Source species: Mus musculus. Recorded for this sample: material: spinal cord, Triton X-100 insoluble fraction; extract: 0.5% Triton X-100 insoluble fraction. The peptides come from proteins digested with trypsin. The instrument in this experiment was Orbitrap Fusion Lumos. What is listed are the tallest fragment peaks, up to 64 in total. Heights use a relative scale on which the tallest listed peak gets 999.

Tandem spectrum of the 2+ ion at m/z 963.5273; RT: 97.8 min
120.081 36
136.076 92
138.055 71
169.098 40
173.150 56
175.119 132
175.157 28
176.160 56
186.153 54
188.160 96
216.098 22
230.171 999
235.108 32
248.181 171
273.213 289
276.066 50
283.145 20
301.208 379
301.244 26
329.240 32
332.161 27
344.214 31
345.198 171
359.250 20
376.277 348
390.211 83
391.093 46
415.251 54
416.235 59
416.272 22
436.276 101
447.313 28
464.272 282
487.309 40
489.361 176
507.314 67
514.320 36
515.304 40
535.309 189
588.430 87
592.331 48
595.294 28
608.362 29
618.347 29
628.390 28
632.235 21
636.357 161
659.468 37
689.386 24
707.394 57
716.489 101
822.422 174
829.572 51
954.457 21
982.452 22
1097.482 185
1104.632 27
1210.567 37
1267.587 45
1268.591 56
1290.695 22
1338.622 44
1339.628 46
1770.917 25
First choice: [TMT6plex]-AYATADC[Carbamidomethyl]DLGAVLK[TMT6plex], confident, 99%
Error: +3.5 ppm
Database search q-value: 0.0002
Source protein: Pyruvate dehydrogenase protein X component, mitochondrial (Pdhx, Q8BKZ9)
Species: Mus musculus
Precursor neutral mass: 1925.040 Da
Peptide ends: one end was not made by the enzyme
Identified fragments:
376.277  y1
489.361  y2
588.430  y3
659.468  y4
716.489  y5
829.572  y6
1104.632  y8
1290.695  y10
301.208  b1
464.272  b2
535.309  b3
636.357  b4
707.394  b5
822.422  b6
982.452  b7
1097.482  b8
1210.567  b9
1267.587  b10
1338.622  b11
359.250  y1-NH3
618.347  b4-H2O
689.386  b5-H2O
273.213  a1
436.276  a2
507.314  a3
608.362  a4
954.457  a7
235.108  internal YA
276.066  internal DC[Carbamidomethyl]
391.093  internal DC[Carbamidomethyl]D
136.076  Y immonium
230.171  cleaved tag
1268.591  b10 iso1
1339.628  b11 iso1